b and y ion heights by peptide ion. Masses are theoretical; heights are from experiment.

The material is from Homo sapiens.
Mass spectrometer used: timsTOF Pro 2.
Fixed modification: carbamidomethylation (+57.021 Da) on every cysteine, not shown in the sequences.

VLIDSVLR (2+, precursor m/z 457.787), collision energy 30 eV
[213.160,2.3] b2
[326.244,2.4] b3
[387.271,6.3] y3
[441.271,2.4] b4
[474.303,26.0] y4
[528.303,1.2] b5
[589.330,53.9] y5
[702.414,100.0] y6
[815.499,17.6] y7

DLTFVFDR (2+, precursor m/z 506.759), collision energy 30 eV
[229.118,52.9] b2
[330.166,100.0] b3
[437.214,32.0] y3
[536.283,64.0] y4
[683.351,45.3] y5
[784.399,36.9] y6

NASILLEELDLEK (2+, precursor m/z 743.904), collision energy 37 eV
[276.155,21.4] y2
[386.203,44.2] b4
[389.239,26.3] y3
[499.287,11.5] b5
[504.266,27.2] y4
[612.372,26.3] b6
[617.350,19.3] y5
[741.414,17.6] b7
[746.393,20.0] y6
[875.436,45.0] y7
[988.520,100.0] y8
[1101.604,26.3] y9
[1214.688,12.3] y10
[1301.720,32.9] y11

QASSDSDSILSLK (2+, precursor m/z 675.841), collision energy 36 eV
[460.313,60.3] y4
[489.194,60.8] b5
[573.397,83.3] y5
[660.429,46.6] y6
[691.253,100.0] b7
[775.456,27.4] y7
[862.488,80.4] y8
[977.515,68.1] y9
[1064.547,21.6] y10
[1151.579,76.0] y11
[1222.616,42.2] y12

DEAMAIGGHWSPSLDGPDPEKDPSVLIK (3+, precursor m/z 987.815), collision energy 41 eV
[245.077,62.9] b2
[447.154,87.6] b4
[518.192,62.9] b5
[631.276,100.0] b6
[656.434,85.9] y6
[697.880,75.3] y13^2
[755.393,87.6] y14^2
[882.377,54.0] b9
[1040.533,25.3] y19^2
[1068.457,48.9] b10
[1153.505,91.0] b22^2
[1155.489,6.2] b11
[1166.084,54.5] y22^2
[1351.624,87.6] b26^2